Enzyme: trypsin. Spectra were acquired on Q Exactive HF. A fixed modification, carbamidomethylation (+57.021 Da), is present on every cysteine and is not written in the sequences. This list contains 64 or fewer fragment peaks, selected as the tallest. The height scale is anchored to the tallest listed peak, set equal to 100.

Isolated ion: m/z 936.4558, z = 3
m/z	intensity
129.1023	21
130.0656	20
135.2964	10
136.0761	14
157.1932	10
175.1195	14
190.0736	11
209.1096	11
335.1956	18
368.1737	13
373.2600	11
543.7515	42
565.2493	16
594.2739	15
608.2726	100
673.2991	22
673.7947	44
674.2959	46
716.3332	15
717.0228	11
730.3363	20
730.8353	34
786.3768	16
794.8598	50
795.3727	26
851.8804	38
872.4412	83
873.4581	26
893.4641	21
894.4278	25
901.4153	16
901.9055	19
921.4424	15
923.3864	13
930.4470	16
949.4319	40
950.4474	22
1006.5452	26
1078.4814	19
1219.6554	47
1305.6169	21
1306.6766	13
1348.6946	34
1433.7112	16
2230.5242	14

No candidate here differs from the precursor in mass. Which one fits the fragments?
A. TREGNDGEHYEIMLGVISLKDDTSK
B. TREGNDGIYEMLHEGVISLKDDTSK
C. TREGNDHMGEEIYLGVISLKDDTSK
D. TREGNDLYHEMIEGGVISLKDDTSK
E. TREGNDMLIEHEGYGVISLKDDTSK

D

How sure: confident
Matched peaks: 129.1023: y(1)-H2O; 136.0761: Y immonium; 335.1956: y(3); 543.7515: b(9)(2+); 565.2493: y(5); 608.2726: b(10)(2+); 673.2991: b(6); 673.7947: b(11)(2+); 674.2959: b(11)(2+)+i; 730.3363: b(12)(2+); 730.8353: b(12)(2+)+i; 786.3768: b(7); 794.8598: b(13)(2+); 851.8804: b(15)(2+); 893.4641: y(8); 901.4153: b(16)(2+); 921.4424: y(17)-NH3(2+); 930.4470: p-H2O(3+); 949.4319: b(8); 1006.5452: y(9); 1219.6554: y(12); 1348.6946: y(13)